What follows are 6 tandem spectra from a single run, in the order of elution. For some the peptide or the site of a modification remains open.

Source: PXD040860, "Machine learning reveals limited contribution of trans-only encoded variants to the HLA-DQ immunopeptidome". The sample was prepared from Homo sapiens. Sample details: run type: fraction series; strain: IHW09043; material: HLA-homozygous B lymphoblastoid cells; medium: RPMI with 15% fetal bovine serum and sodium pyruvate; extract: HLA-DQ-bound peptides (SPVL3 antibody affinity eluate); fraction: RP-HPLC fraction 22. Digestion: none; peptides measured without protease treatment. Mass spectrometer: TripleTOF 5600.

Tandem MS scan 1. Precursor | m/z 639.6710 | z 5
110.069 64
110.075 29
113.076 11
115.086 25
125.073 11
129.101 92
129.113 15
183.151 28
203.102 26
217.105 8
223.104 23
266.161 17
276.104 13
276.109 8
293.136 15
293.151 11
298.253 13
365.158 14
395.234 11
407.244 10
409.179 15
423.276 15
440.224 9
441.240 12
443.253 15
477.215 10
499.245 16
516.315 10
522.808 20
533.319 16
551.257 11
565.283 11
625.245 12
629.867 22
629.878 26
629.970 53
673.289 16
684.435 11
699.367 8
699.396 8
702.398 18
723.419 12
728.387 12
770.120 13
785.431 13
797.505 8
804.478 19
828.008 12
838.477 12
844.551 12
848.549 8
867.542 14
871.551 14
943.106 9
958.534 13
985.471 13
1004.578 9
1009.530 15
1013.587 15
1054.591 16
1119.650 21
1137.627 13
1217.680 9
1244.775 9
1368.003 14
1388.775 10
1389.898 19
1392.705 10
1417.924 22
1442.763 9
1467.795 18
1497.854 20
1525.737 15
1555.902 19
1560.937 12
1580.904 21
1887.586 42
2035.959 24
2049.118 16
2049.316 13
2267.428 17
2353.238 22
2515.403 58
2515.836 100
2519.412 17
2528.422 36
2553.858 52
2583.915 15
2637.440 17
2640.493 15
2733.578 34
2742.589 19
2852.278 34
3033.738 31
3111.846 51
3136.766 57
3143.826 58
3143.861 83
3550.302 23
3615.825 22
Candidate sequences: none found
Neutral mass: 3193.319 Da

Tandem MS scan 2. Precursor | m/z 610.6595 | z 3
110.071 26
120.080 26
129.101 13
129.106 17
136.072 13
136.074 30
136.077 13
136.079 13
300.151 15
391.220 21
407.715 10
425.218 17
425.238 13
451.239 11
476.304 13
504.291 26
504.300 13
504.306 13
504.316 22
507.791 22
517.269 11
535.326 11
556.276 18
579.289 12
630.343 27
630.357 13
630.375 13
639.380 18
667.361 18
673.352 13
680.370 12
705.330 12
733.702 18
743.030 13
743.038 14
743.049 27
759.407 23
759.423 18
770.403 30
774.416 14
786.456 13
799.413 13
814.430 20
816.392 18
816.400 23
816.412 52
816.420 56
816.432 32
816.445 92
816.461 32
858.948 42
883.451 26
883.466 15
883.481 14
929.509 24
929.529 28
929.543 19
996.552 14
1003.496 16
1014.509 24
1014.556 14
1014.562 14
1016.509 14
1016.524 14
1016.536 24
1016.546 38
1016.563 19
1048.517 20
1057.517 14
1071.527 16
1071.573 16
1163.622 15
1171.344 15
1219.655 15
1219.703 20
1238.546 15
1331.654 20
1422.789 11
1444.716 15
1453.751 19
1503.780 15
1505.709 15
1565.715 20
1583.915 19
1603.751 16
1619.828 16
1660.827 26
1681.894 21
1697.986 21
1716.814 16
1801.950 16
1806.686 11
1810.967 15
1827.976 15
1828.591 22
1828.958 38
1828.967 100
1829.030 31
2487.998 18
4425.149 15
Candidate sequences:
- IPRHYFSLGEIRNVE [99%]
Chemical formula: C83H128N24O23
Precursor error: -1.0 ppm
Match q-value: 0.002
Source protein: Polypeptide N-acetylgalactosaminyltransferase 1 (GALNT1, Q10472)
Neutral mass: 1828.957 Da
Assignments: immonium H (110.07) | immonium F (120.08) | immonium Y (136.08) | int. PRH (391.22) | b6++ (407.72) | b7++ (451.24) | b4 (504.31) | y4 (517.27) | y5 (630.36) | b5 (667.36) | y6 (759.41) | b6 (814.43) | y7 (816.42) | y14++ (858.95) | b7-H2O (883.45) | y8 (929.51) | b8-H2O (996.55) | b8 (1014.56) | y9 (1016.54) | b9 (1071.57) | y10 (1163.62) | y13 (1619.83)

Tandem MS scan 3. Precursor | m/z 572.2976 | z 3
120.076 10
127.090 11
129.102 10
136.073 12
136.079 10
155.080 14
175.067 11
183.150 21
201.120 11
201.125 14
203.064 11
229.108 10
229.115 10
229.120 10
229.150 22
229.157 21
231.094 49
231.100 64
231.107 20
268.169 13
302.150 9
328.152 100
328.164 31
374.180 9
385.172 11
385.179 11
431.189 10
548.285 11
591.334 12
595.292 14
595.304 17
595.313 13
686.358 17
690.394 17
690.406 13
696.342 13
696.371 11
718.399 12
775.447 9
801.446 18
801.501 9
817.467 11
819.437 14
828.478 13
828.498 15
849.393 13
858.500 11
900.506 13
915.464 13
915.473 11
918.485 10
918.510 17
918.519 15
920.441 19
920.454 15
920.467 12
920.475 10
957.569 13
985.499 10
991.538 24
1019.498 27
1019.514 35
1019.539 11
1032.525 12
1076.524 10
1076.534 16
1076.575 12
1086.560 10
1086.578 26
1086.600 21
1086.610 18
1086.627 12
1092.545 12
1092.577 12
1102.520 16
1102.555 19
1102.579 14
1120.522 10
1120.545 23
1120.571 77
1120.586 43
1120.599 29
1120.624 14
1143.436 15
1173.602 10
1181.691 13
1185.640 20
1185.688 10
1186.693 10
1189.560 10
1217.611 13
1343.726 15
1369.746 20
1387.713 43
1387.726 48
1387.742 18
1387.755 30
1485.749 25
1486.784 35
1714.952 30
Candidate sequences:
- SDVEVYRAVTPLGPPD [99%]
Chemical formula: C76H119N19O26
Precursor error: +7.9 ppm
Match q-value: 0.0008
Source protein: HLA class II histocompatibility antigen, DQ beta 1 chain (HLA-DQB1, P01920)
Neutral mass: 1713.871 Da
Assignments: immonium Y (136.07) | b2 (203.06) | y2 (231.10) | int. PLG (268.17) | y3 (328.15) | y4 (385.17) | int. EVYR (548.29) | y6 (595.31) | b8 (920.44) | b9 (1019.51) | a10 (1092.58) | b10-H2O (1102.56) | b10 (1120.57) | y11 (1185.64) | b11 (1217.61) | b13 (1387.73)

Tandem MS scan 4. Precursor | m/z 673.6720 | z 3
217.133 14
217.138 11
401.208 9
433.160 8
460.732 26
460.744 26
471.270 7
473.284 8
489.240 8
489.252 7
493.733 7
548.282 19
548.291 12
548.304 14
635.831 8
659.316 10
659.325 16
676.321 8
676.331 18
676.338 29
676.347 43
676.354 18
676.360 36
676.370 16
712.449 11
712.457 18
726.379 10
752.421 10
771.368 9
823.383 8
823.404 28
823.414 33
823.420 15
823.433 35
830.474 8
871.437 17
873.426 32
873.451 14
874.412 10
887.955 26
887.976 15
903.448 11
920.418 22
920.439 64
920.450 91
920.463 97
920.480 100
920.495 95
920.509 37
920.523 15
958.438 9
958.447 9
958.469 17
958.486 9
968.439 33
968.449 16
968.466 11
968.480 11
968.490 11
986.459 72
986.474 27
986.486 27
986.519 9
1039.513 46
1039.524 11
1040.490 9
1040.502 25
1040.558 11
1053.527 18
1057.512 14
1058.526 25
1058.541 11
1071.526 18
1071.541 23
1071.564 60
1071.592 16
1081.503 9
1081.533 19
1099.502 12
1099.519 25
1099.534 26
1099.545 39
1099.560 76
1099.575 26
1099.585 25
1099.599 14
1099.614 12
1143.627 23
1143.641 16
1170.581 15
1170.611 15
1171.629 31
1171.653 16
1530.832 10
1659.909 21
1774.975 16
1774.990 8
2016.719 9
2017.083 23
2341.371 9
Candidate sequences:
- DEDGVVRGASIPFQFRPE [99%]
Chemical formula: C89H135N25O29
Precursor error: +4.2 ppm
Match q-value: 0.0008
Source protein: Calcium-binding and coiled-coil domain-containing protein 2 (CALCOCO2, Q13137)
Neutral mass: 2017.994 Da
Assignments: y3 (401.21) | y7++ (460.73) | b10++ (493.73) | y4 (548.28) | y5-NH3 (659.32) | y5 (676.34) | int. PFQFR (676.36) | y13++ (752.42) | b7 (771.37) | y6 (823.41) | b16++ (887.96) | y16++ (887.98) | y7-NH3 (903.45) | y7 (920.46) | a10 (958.47) | b10-H2O (968.44) | b10 (986.46) | a11 (1071.54) | b11-H2O (1081.53) | b11 (1099.53) | y15 (1659.91)

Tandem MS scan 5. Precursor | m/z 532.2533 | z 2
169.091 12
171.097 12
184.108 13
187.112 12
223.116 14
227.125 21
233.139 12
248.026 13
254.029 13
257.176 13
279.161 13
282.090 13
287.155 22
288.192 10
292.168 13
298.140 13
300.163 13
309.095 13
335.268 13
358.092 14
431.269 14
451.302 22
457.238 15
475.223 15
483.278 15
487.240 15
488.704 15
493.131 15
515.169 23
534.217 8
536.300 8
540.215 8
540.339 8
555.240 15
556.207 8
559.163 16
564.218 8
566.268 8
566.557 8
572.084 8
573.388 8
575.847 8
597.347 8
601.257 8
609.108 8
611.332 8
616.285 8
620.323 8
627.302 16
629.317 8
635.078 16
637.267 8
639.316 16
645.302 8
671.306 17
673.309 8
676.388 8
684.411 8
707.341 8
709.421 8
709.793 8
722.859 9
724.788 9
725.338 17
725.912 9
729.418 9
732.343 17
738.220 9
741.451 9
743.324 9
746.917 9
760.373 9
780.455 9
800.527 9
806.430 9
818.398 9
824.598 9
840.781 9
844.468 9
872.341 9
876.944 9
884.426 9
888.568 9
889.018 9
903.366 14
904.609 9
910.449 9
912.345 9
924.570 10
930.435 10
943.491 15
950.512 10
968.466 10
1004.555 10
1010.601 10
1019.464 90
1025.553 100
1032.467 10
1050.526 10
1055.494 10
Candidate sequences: no confident match
Neutral mass: 1062.492 Da

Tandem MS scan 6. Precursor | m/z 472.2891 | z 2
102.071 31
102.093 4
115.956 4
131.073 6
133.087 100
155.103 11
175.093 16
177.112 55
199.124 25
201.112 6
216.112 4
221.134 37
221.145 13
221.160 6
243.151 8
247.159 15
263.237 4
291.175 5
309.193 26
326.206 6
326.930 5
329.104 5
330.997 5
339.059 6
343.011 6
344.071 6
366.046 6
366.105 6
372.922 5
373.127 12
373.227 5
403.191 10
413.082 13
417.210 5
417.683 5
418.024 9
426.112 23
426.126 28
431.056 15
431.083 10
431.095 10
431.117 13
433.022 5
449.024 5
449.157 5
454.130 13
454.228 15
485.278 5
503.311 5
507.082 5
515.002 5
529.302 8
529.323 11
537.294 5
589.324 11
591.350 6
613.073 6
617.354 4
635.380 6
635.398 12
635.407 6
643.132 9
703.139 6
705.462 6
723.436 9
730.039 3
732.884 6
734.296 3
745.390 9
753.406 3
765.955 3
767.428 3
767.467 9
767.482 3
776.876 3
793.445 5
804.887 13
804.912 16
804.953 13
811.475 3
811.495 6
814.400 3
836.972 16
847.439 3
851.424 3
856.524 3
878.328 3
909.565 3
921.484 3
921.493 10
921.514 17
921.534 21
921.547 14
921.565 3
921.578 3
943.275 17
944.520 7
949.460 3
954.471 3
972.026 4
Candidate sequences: none found
Neutral mass: 942.564 Da